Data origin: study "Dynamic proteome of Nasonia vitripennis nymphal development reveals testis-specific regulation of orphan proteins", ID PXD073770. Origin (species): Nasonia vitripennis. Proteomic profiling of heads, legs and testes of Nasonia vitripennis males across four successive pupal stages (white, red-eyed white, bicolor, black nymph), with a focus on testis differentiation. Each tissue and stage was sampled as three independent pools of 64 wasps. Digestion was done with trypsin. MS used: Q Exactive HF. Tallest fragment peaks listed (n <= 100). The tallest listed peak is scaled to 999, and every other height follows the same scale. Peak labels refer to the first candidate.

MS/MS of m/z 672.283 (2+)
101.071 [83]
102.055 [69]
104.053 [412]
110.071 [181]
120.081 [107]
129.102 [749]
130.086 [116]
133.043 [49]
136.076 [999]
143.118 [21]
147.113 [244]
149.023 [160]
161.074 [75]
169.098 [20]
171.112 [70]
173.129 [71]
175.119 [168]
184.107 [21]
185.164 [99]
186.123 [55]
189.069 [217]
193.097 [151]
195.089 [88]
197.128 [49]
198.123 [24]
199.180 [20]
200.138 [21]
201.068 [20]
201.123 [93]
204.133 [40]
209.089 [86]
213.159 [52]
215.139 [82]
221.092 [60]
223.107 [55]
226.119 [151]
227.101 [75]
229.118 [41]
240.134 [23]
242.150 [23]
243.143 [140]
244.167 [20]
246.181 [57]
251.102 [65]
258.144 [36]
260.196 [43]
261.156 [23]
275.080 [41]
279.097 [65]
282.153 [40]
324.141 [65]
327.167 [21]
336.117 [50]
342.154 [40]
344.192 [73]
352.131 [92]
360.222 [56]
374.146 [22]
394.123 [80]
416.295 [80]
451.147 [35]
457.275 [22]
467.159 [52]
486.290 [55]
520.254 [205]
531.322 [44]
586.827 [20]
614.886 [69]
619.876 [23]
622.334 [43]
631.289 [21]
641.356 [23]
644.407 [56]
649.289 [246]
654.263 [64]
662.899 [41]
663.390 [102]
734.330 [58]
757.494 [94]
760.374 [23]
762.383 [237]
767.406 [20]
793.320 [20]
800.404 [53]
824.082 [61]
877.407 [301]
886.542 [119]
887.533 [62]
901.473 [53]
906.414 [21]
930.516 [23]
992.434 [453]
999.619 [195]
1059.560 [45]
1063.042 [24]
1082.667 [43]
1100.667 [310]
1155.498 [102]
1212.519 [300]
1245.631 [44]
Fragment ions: 147.113 (y1 +K) | 246.181 (y2 +V) | 360.222 (y3 +N) | 520.254 (y4 +C(cam)) | 762.383 (y6 +LE) | 877.407 (y7 +D) | 992.434 (y8 +D) | 1155.498 (y9 +Y) | 1212.519 (y10 +G) | 189.069 (b2 +MG) | 352.131 (b3 +Y) | 467.159 (b4 +D) | 129.102 (y1-H2O) | 130.086 (y1-NH3) | 631.289 (y5-H2O) | 161.074 (a2) | 193.097 (int. GY-CO) | 201.123 (int. DL-CO) | 221.092 (int. GY) | 229.118 (int. DL) | 251.102 (int. YD-CO) | 275.080 (int. C(cam)N) | 279.097 (int. YD) | 336.117 (int. GYD) | 374.146 (int. C(cam)NV) | 394.123 (int. YDD) | 451.147 (int. GYDD) | 102.055 (imm E) | 104.053 (imm M) | 133.043 (imm C(cam)) | 136.076 (imm Y)
Likeliest peptide: MGYDDLEC(cam)NVK
ID confidence: 0.99
Next best: -
PTMs: carbamidomethylation on C8; Formula: C55H86N14O21S2; Theoretical neutral mass: 1342.5533 Da; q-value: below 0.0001; Taxon: Nasonia vitripennis; Observed mass: 1342.551 Da